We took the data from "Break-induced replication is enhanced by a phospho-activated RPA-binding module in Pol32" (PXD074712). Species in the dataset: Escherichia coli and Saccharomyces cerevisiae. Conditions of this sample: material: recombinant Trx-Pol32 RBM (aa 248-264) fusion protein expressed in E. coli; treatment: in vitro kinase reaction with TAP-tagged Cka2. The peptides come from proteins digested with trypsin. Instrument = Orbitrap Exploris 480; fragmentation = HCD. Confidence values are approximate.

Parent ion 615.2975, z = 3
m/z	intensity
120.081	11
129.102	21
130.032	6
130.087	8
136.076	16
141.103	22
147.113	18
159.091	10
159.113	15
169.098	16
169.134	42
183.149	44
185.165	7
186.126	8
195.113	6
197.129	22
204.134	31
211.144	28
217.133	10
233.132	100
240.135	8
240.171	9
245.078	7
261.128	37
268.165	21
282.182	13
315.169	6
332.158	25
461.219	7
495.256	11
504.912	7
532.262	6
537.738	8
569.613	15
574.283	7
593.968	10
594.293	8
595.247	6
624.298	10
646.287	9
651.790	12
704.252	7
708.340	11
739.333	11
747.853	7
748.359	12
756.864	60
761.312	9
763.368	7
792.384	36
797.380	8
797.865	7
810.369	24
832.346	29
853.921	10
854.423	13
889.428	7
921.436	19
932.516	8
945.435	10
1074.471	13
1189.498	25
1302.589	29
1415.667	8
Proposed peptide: M(ox)IAPILDEIADEYQGK with a sodium ion in place of a proton (+21.982 Da); the site is not settled
ID confidence: high
Protein match: Thioredoxin 1 (trxA, P0AA27)
Location: 38-53
Neutral mass: 1842.871 Da
Interpreted peaks:
y1 147.11
y2 204.13
y4 495.26
y5 624.30
y6 761.31
y7 832.35
y8 945.44
y9 1074.47
y9²⁺ 537.74
y10 1189.50
y10²⁺ 595.25
y11 1302.59
y11²⁺ 651.79
y12 1415.67
y12²⁺ 708.34
y13²⁺ 756.86
y13³⁺ 504.91
y14²⁺ 792.38
b2 261.13
b3 332.16
y1-H2O 129.10
y1-NH3 130.09
y2-H2O 186.13
y3-NH3 315.17
y13-H2O²⁺ 747.85
y13-NH3²⁺ 748.36
b2-CH4SO 197.13
b3-CH4SO 268.17
a2 233.13
precursor-CH4SO³⁺ 593.97
int AP-CO 141.10
int AP 169.10
int PI-CO 183.15
int PI 211.14
int DE 245.08
int IAP 282.18
immonium Y 136.08